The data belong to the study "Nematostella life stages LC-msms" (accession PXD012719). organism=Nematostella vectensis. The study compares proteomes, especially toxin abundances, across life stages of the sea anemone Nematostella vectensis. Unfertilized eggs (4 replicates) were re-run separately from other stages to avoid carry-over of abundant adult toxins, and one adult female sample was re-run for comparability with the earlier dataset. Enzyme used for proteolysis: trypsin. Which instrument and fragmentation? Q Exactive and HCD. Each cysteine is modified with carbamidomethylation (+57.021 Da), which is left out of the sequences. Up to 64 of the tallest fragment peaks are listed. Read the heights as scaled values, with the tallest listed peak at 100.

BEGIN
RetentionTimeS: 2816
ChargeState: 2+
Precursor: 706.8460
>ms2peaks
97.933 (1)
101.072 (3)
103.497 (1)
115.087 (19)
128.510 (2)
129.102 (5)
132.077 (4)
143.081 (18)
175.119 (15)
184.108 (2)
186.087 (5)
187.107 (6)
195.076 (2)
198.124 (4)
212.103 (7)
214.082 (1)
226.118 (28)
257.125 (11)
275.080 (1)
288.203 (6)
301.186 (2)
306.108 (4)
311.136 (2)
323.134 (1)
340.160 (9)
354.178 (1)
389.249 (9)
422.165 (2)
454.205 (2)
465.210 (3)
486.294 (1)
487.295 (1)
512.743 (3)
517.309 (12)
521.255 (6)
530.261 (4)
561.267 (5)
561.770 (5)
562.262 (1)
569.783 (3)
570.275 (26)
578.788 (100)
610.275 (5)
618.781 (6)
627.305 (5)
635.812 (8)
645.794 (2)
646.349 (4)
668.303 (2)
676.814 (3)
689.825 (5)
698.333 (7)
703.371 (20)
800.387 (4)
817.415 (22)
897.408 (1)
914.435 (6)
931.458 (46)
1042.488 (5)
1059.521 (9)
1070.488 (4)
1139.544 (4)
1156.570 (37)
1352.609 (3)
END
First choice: AANPQNNGEQTLR
Confidence: 99%
Molecular formula: C56H93N21O22 | Calculated monoisotopic mass: 1411.6804 Da | Mass error: -2.1 ppm | Backbone bonds with an ion: 11 of 12 | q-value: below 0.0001 | From protein: Uncharacterized protein (NEMVEDRAFT_v1g239775, A7RPG7) | Protein positions: 32-44 | Species: Nematostella vectensis
Ions assigned: 175.119 -> y1, 288.203 -> y2, 389.249 -> y3, 517.309 -> y4, 646.349 -> y5, 703.371 -> y6, 817.415 -> y7, 931.458 -> y8, 1059.521 -> y9, 530.261 -> y9 2+, 1156.570 -> y10, 578.788 -> y10 2+, 635.812 -> y11 2+, 143.081 -> b2, 257.125 -> b3, 354.178 -> b4, 800.387 -> y7-NH3, 914.435 -> y8-NH3, 1042.488 -> y9-NH3, 521.255 -> y9-H2O 2+, 1139.544 -> y10-NH3, 569.783 -> y10-H2O 2+, 570.275 -> y10-NH3 2+, 465.210 -> b5-NH3, 115.087 -> a2, 698.333 -> precursor-NH3 2+, 184.108 -> int NP-CO, 186.087 -> int AN, 198.124 -> int PQ-CO, 212.103 -> int NP, 226.118 -> int PQ, 340.160 -> int NPQ, 454.205 -> int NPQN, 101.072 -> immonium Q